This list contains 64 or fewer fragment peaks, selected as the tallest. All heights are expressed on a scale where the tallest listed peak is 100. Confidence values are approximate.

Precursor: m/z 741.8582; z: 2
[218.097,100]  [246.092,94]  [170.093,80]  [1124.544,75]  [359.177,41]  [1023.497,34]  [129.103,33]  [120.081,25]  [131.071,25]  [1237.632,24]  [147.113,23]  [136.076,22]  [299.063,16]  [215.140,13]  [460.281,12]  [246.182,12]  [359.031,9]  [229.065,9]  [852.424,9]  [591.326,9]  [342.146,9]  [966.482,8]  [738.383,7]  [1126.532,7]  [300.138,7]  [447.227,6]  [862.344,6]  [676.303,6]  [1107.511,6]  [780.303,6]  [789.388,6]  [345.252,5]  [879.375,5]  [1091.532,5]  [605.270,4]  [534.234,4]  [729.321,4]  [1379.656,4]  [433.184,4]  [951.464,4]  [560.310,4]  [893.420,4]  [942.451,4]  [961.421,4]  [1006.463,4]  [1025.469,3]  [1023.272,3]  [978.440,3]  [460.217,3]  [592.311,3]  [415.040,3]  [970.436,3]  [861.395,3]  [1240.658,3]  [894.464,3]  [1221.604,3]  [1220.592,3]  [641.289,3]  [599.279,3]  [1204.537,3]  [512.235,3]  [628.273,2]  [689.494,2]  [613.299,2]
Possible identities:
#1 NMITGNNFMDVVK 0.99
Formula: C63H103N17O20S2; Precursor error: +0.8 ppm; Intensity explained: 66%; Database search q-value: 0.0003; Protein: Merozoite surface protein 9 (MSP9, Q8I5D2); Neutral mass: 1481.702 Da; Order not fixed by the main ion series: N1-M2
Peak assignments:
[218.097,100](a2)  [246.092,94](b2)  [170.093,80](unassigned)  [1124.544,75](y10)  [359.177,41](b3)  [1023.497,34](y9)  [129.103,33](y1-H2O)  [120.081,25](immonium F)  [131.071,25](unassigned)  [1237.632,24](y11)  [147.113,23](y1)  [136.076,22](unassigned)  [299.063,16](unassigned)  [215.140,13](int IT)  [460.281,12](y4)  [246.182,12](y2)  [359.031,9](unassigned)  [229.065,9](b2-NH3)  [852.424,9](y7)  [591.326,9](y5)  [342.146,9](b3-NH3)  [966.482,8](y8)  [738.383,7](y6)  [1126.532,7](unassigned)  [300.138,7](unassigned)  [447.227,6](unassigned)  [862.344,6](unassigned)  [676.303,6](unassigned)  [1107.511,6](y10-NH3)  [780.303,6](unassigned)  [789.388,6](unassigned)  [345.252,5](y3)  [879.375,5](unassigned)  [1091.532,5](unassigned)  [605.270,4](unassigned)  [534.234,4](unassigned)  [729.321,4](unassigned)  [1379.656,4](unassigned)  [433.184,4](int GNNF)  [951.464,4](unassigned)  [560.310,4](unassigned)  [893.420,4](unassigned)  [942.451,4](unassigned)  [961.421,4](unassigned)  [1006.463,4](y9-NH3)  [1025.469,3](unassigned)  [1023.272,3](unassigned)  [978.440,3](unassigned)  [460.217,3](b4)  [592.311,3](unassigned)  [415.040,3](unassigned)  [970.436,3](unassigned)  [861.395,3](unassigned)  [1240.658,3](unassigned)  [894.464,3](unassigned)  [1221.604,3](y11-NH3 isotope)  [1220.592,3](y11-NH3)  [641.289,3](unassigned)  [599.279,3](unassigned)  [1204.537,3](unassigned)  [512.235,3](unassigned)  [628.273,2](unassigned)  [689.494,2](unassigned)  [613.299,2](unassigned)

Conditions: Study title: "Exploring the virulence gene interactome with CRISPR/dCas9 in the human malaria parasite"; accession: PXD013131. The sample comes from Plasmodium falciparum 3D7. Sample details: strain: 3D7. Enzyme: trypsin. The instrument in this experiment was Q Exactive HF-X; ions were fragmented by HCD.